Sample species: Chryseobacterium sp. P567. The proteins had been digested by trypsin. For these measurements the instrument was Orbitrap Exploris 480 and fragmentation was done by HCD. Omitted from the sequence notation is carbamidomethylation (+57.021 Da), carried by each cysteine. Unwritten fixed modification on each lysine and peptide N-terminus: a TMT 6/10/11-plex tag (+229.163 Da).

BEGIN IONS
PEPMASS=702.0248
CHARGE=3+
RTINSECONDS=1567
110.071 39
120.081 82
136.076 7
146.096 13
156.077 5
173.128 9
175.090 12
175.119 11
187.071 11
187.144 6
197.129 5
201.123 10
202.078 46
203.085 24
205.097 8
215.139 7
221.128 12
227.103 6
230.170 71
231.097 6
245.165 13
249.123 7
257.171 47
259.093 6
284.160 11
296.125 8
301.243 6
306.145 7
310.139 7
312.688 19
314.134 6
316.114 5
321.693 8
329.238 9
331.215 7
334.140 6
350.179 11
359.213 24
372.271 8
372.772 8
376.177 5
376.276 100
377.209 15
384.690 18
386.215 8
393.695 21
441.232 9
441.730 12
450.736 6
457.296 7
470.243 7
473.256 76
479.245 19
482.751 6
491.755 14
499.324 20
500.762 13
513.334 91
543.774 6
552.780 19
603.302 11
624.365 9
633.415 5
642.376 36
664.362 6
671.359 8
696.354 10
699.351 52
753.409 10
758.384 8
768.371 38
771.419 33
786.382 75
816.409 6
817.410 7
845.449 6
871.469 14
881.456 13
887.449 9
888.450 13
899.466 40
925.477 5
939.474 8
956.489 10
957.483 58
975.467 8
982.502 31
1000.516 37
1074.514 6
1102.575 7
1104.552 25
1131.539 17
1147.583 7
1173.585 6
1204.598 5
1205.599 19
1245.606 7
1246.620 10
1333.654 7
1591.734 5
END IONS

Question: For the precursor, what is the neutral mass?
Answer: 2103.053 Da. Working: subtract the proton mass 1.00728 from the m/z, then multiply by 3.

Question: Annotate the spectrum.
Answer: 376.276 (y1), 513.334 (y2), 257.171 (y2++), 642.376 (y3), 321.693 (y3++), 771.419 (y4), 386.215 (y4++), 450.736 (y5++), 957.483 (y6), 479.245 (y6++), 1104.552 (y7), 552.780 (y7++), 1205.599 (y8), 603.302 (y8++), 816.409 (y12++), 359.213 (b1), 473.256 (b2), 699.351 (b4), 786.382 (b5), 899.466 (b6), 1000.516 (b7), 1147.583 (b8), 1204.598 (b9), 1333.654 (b10), 1591.734 (b12), 624.365 (y3-H2O), 312.688 (y3-H2O++), 753.409 (y4-H2O), 377.209 (y4-H2O++), 441.730 (y5-H2O++), 939.474 (y6-H2O), 470.243 (y6-H2O++), 543.774 (y7-H2O++), 768.371 (b5-H2O), 881.456 (b6-H2O), 982.502 (b7-H2O), 331.215 (a1), 671.359 (a4), 758.384 (a5), 871.469 (a6), 696.354 (p-NH3+++), 173.128 (int(SL-CO)), 187.071 (int(GE)), 187.144 (int(LT-CO)), 197.129 (int(LT-H2O)), 201.123 (int(SL)), 205.097 (int(FG)), 215.139 (int(LT)), 221.128 (int(TF-CO)), 227.103 (int(PE)), 231.097 (int(EE-CO)), 249.123 (int(TF)), 259.093 (int(EE)), 296.125 (int(PES-H2O)), 306.145 (int(TFG)), 314.134 (int(PES)), 316.114 (int(GEE)), 334.140 (int(FGE)), 110.071 (H immonium), 120.081 (F immonium), 230.170 (tag ion)

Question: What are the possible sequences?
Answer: ENPESLTFGEEEHK
Confidence: firm, 99%
Other contenders: n/a

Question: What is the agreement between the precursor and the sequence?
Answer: We calculate m/z 702.0248, so the error is 0.0 ppm.

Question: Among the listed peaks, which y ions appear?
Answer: y1, y2, y3, y4, y5, y6, y7, y8 and y12.

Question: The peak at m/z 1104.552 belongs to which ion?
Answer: m/z 1104.552 is due to y7, that is, the last 7 residues (FGEEEHK), charge 1+.